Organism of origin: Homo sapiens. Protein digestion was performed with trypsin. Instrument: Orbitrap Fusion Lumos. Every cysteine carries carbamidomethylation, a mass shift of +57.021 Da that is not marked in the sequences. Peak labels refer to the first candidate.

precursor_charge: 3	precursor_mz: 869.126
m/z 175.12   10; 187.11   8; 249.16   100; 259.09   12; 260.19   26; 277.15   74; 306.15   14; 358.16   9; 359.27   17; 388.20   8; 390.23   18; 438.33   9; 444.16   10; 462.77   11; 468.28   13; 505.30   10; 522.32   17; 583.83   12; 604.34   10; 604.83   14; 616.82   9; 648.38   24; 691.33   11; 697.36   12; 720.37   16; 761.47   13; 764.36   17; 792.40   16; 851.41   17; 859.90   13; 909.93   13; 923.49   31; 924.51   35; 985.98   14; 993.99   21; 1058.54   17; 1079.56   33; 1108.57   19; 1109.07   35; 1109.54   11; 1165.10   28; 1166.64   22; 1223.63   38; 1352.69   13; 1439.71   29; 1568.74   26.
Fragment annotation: y2 +LK = 260.19; y3 +V = 359.27; y4 +Y = 522.32; y7 +CQL = 923.49; y11 = 1223.63; y12 +E = 1352.69; y13 +S = 1439.71; y14 +E = 1568.74; y16^2 +HI = 909.93; y18^2 +PA = 993.99; y20^2 +TK = 1108.57; y21^2 +L = 1165.10; b2 +YL = 277.15; b3 +L = 390.23; b8 = 924.51; b8^2 = 462.77; b10 +IE = 1166.64; b10^2 = 583.83; b13^2 +SEG = 720.37; b15^2 +SG = 792.40; b18^2 +VCQ = 985.98; y4-NH3 = 505.30; a2 = 249.16; int(PAH) = 306.15; y20^2 isotope = 1109.07
Hits:
- YLLTKPAHIESEGSGVCQLYVLK - 0.99
Share of listed intensity explained: 70%
Backbone bonds with an ion: 16 of 22
Protein: von Willebrand factor A domain-containing protein 8 (VWA8, A3KMH1)
Precursor neutral mass: 2604.356 Da